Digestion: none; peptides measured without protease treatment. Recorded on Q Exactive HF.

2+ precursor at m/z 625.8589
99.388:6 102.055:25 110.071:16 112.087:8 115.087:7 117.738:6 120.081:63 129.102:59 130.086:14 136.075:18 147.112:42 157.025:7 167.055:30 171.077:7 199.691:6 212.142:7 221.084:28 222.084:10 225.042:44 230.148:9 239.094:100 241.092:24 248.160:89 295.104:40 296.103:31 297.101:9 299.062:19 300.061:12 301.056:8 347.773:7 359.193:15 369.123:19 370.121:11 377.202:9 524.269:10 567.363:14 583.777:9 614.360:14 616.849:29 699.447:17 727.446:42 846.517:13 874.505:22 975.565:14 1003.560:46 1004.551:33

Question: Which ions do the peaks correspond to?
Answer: 147.112 (y(1) +K), 248.160 (y(2) +T), 377.202 (y(3) +E), 524.269 (y(4) +F), 614.360 (b(6)), 727.446 (b(7) +I), 874.505 (b(8) +F), 1003.560 (b(9) +E), 129.102 (y(1)-H2O), 130.086 (y(1)-NH3), 230.148 (y(2)-H2O), 359.193 (y(3)-H2O), 699.447 (a(7)), 846.517 (a(8)), 975.565 (a(9)), 616.849 (p-H2O^2), 102.055 (Imm-E), 112.087 (Imm-R-NH3), 120.081 (Imm-F)

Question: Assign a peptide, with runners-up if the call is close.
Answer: RVLTSGIFETK
Match confidence: very high, 99%

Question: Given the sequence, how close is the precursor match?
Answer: Referenced to the computed m/z of 625.8588, the error is +0.2 ppm.